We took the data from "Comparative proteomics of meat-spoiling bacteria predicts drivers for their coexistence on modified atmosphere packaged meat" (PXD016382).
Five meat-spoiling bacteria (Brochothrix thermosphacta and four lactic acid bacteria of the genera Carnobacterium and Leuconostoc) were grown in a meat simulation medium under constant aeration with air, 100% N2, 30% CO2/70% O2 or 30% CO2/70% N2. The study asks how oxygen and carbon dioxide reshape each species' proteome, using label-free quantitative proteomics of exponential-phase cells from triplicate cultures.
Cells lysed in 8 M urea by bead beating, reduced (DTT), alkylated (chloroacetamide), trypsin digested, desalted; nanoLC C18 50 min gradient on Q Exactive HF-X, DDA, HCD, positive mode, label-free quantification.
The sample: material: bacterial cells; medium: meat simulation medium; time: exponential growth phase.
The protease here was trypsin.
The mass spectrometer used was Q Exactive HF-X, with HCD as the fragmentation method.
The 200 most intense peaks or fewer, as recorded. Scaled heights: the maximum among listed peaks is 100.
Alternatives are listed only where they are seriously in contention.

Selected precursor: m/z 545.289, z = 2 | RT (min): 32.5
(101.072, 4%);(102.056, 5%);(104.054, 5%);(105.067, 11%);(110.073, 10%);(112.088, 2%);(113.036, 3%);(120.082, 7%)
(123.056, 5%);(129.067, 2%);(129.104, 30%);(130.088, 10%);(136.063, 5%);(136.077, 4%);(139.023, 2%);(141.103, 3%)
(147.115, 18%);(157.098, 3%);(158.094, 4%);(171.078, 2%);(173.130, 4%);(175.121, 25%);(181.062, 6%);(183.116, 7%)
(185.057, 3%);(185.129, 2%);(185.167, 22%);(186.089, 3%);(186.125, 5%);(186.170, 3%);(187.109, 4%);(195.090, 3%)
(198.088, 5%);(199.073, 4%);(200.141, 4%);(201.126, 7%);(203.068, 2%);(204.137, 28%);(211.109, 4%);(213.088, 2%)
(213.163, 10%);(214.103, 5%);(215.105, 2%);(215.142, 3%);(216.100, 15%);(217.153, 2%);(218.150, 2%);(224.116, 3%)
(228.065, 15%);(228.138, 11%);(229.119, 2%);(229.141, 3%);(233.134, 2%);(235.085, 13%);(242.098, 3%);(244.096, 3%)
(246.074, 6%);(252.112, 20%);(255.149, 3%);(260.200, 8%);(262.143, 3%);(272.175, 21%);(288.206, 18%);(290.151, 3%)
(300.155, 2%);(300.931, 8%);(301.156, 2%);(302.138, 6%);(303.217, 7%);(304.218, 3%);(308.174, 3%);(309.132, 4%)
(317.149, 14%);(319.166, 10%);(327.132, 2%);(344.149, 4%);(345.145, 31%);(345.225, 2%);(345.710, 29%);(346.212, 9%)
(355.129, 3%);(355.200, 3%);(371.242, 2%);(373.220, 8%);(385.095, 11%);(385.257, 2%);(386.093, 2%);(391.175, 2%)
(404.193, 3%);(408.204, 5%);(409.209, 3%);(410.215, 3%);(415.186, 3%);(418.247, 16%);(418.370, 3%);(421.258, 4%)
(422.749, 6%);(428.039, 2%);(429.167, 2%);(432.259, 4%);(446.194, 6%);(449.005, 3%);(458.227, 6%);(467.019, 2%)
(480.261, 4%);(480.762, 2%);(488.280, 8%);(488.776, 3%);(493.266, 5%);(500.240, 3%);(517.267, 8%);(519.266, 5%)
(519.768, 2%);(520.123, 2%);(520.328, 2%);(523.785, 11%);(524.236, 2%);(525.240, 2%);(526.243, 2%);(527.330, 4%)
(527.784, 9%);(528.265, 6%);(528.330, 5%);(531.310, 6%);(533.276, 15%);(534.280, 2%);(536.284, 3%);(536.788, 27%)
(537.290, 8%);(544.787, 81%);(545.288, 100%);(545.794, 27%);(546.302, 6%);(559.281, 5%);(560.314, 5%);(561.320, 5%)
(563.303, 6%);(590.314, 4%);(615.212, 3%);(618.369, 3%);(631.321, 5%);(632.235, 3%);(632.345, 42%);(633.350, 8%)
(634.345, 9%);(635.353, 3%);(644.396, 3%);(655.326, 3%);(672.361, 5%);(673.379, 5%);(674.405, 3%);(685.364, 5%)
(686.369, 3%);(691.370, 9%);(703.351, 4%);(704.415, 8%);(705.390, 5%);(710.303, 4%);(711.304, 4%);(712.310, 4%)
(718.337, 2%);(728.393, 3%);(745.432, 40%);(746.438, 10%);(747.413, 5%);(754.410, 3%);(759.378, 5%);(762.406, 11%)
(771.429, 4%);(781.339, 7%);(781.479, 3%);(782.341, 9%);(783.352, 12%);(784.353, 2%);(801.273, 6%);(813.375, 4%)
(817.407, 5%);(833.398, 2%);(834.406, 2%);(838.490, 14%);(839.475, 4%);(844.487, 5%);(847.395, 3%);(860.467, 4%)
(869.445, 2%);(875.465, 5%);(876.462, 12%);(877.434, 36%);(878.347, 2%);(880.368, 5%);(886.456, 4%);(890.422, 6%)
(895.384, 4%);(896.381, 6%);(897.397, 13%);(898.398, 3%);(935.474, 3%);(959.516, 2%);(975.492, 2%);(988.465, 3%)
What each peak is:
175.12	y1 +R
290.15	y2 +D
418.25	y3 +K
533.28	y4 +D
632.35	y5 +V
745.43	y6 +I
373.22	y6(2+)
844.49	y7 +V
422.75	y7(2+)
959.52	y8 +D
480.26	y8(2+)
246.07	b2 +(+43.01)-SD
345.15	b3 +V
458.23	b4 +I
158.09	y1-NH3
728.39	y6-NH3
228.07	b2-H2O
327.13	b3-H2O
317.15	a3
536.28	parent-H2O(2+)
545.29	parent(2+)
112.09	imm. R-NH3
480.76	y8(2+) iso1
534.28	y4 iso1
545.79	parent(2+) iso1
633.35	y5 iso1
746.44	y6 iso1
Shortlist: {"(+43.01)-SDVIVDKDR": "strong, 90%"}
Molecular formula: C44H76N14O18
Explained intensity: 27%
Protein match: YopX protein domain-containing protein (RAK27_17645, A0AAW9KEC1)
Location: 104-112